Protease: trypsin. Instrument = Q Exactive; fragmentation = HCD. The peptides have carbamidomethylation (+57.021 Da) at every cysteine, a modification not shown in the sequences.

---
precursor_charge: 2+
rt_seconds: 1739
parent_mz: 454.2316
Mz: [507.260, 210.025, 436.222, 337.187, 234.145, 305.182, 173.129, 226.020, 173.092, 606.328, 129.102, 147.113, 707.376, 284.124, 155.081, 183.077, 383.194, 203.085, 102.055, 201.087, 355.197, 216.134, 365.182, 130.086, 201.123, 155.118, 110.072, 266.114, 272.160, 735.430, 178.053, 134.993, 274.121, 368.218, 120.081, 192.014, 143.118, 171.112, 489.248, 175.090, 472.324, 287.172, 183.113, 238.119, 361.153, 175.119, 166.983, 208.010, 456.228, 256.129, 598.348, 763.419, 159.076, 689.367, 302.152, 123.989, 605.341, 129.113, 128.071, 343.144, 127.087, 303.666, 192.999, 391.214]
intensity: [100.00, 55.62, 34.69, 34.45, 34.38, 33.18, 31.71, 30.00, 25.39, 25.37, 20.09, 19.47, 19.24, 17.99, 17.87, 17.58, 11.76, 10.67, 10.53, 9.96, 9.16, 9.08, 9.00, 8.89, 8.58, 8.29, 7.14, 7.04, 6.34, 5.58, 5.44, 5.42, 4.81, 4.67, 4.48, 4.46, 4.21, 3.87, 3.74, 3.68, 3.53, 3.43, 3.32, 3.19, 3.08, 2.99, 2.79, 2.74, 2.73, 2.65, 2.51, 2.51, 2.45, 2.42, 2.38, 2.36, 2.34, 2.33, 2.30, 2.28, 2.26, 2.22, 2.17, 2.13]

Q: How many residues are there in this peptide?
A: Peptide length = 9 residues.

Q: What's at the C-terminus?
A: The residue is lysine (K).

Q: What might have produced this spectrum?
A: EATVAMASK (confidence 99%)

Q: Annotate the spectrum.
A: 102.055 a1, 129.102 y1-H2O, 130.086 y1-NH3, 143.118 int(VA-CO), 147.113 y1, 159.076 int(AS), 171.112 int(VA), 173.092 a2, 173.129 int(TV-CO), 175.090 int(AM-CO), 183.077 b2-H2O, 183.113 int(TV-H2O), 201.087 b2, 201.123 int(TV), 203.085 int(AM), 216.134 y2-H2O, 234.145 y2, 272.160 int(ATV), 274.121 int(AMA), 284.124 b3-H2O, 287.172 y3-H2O, 302.152 int(VAM), 303.666 y6++, 305.182 y3, 361.153 int(AMAS), 383.194 b4-H2O, 436.222 y4, 489.248 y5-H2O, 507.260 y5, 606.328 y6, 689.367 y7-H2O, 707.376 y7